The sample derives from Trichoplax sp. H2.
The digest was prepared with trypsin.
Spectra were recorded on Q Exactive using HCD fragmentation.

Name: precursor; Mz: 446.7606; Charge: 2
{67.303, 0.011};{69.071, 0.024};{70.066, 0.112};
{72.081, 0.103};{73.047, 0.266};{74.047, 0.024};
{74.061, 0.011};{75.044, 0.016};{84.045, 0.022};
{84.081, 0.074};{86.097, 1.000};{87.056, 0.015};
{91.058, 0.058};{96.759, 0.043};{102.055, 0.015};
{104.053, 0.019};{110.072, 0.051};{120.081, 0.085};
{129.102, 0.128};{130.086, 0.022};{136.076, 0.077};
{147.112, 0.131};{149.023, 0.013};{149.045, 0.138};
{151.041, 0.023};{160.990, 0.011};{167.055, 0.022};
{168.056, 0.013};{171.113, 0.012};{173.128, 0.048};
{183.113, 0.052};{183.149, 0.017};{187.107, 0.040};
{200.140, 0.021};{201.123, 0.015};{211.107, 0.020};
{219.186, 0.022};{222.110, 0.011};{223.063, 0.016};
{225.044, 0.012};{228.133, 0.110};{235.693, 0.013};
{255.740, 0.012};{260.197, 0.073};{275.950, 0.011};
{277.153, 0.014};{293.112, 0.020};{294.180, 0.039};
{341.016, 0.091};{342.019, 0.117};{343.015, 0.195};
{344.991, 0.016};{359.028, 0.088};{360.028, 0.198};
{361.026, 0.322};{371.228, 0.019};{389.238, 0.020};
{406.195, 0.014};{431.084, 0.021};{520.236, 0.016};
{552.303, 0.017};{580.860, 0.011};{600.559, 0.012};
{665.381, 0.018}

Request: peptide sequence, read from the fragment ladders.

The 2+ precursor ion, m/z 446.7606, has neutral mass 891.507 Da.

From a start of water plus a proton (19.018), the y ions read from the C-terminal end:
y1 147.112: +128.094 = K
y2 260.197: +113.085 = L/I
y3 389.238: +129.041 = E
y4 552.303: +163.065 = Y
y5 665.381: +113.078 = L/I
From the last y ion up to MH+: 227.13 = a gap (could be A + R, or L/I + N, or Q + V, in either order)

So far the sequence reads {227.13}LYELK, with masses in place of the unread parts. L is written for L/I.

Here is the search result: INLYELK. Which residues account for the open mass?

Gap 227.13 -> IN (227.127)
Its calculated mass is 891.507 Da, and the precursor gives 891.507.

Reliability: high, 98%
Fragment matches:
147.112: y1 +K
260.197: y2 +L
389.238: y3 +E
552.303: y4 +Y
665.381: y5 +L
228.133: b2 +IN
129.102: y1-H2O
130.086: y1-NH3
371.228: y3-H2O
211.107: b2-NH3
200.140: a2
406.195: internal LYE
520.236: internal NLYE
84.045: imm. E-H2O
84.081: imm. K-NH3
86.097: imm. L/I
87.056: imm. N
102.055: imm. E
136.076: imm. Y